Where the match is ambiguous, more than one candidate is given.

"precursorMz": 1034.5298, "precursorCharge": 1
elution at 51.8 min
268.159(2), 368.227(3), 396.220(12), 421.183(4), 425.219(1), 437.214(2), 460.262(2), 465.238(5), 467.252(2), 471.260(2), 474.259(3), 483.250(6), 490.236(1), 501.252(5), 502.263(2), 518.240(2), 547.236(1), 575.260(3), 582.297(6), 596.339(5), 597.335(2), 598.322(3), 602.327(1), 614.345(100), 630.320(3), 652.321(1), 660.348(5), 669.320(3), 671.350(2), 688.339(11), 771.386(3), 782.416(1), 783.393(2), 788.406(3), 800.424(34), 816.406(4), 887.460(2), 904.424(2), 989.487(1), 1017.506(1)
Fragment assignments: y4+ = 460.26; y6+ +PG = 614.35; y7+ +W = 800.42; b3+ +AYW = 421.18; b4+ +P = 518.24; b5+ +G = 575.26; b6+ +L = 688.34; b7+ +Q = 816.41; y6-H2O+ = 596.34; y7-H2O+ = 782.42; y7-NH3+ = 783.39; a4+ = 490.24; a6+ = 660.35; a7+ = 788.41; precursor-NH3+ = 1017.51; internal-PGL = 268.16; internal-PGLQ = 396.22; internal-PGLQS = 483.25; y6-H2O+ M+1 = 597.34
Proposed peptide: AYWPGLQSL
Probability correct: 0.99
Modifications: none; Molecular formula: C50H71N11O13; Share of listed intensity explained: 79%; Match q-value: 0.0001; Protein's organism: Homo sapiens; Precursor neutral mass: 1033.523 Da; Order taken from the database: A1-Y2, S8-L9

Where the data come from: Organism: Homo sapiens. Recorded for this sample: material: pleural effusion cells; clinical group: epithelioid malignant pleural mesothelioma; extract: HLA class I peptides (W6/32 immunoprecipitation). The experiment did not involve protease digestion of the sample. Instrument = Bruker Daltonics timsTOF series.